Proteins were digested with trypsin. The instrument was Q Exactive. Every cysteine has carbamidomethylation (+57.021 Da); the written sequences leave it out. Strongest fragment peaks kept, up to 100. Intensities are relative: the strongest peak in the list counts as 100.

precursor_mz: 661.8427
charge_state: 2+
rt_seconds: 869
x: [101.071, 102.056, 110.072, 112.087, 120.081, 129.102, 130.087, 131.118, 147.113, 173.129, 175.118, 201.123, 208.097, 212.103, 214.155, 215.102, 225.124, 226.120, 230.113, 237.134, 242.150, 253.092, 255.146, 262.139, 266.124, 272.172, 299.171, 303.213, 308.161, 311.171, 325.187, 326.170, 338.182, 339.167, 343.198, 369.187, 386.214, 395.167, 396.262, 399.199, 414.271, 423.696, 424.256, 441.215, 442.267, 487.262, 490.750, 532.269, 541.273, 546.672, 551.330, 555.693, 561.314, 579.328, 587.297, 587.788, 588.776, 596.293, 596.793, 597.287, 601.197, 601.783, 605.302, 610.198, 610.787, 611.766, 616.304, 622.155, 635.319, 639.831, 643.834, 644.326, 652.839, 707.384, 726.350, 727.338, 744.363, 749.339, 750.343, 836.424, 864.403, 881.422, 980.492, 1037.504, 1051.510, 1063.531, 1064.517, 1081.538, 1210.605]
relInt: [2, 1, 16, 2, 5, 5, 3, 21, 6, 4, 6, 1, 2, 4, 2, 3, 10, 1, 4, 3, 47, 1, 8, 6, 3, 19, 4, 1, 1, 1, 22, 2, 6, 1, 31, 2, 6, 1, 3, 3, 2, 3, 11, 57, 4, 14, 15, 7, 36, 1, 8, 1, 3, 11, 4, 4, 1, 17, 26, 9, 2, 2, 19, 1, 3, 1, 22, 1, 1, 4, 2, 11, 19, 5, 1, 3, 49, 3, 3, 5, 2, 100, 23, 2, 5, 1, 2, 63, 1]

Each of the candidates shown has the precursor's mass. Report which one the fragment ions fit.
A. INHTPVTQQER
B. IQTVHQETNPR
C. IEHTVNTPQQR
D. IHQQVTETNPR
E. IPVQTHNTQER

The answer is IQTVHQETNPR, option B. Count the b and y ions that match: 2 for A, 20 for B, 2 for C, 9 for D and 2 for E.

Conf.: 0.99
Assignments: 175.118 y1, 272.172 y2, 386.214 y3, 487.262 y4, 616.304 y5, 744.363 y6, 881.422 y7, 441.215 y7++, 980.492 y8, 490.750 y8++, 1081.538 y9, 541.273 y9++, 605.302 y10++, 242.150 b2, 343.198 b3, 442.267 b4, 579.328 b5, 707.384 b6, 836.424 b7, 1051.510 b9, 255.146 y2-NH3, 369.187 y3-NH3, 726.350 y6-H2O, 727.338 y6-NH3, 864.403 y7-NH3, 1063.531 y9-H2O, 1064.517 y9-NH3, 532.269 y9-H2O++, 596.293 y10-H2O++, 596.793 y10-NH3++, 225.124 b2-NH3, 325.187 b3-H2O, 326.170 b3-NH3, 424.256 b4-H2O, 561.314 b5-H2O, 214.155 a2, 414.271 a4, 551.330 a5, 652.839 parent-H2O++, 173.129 TV-CO internal, 201.123 TV internal, 212.103 NP internal, 230.113 QT internal, 237.134 VH internal, 266.124 HQ internal, 338.182 TVH internal, 395.167 HQE internal, 101.071 imm. Q, 102.056 imm. E, 110.072 imm. H, 112.087 imm. R-NH3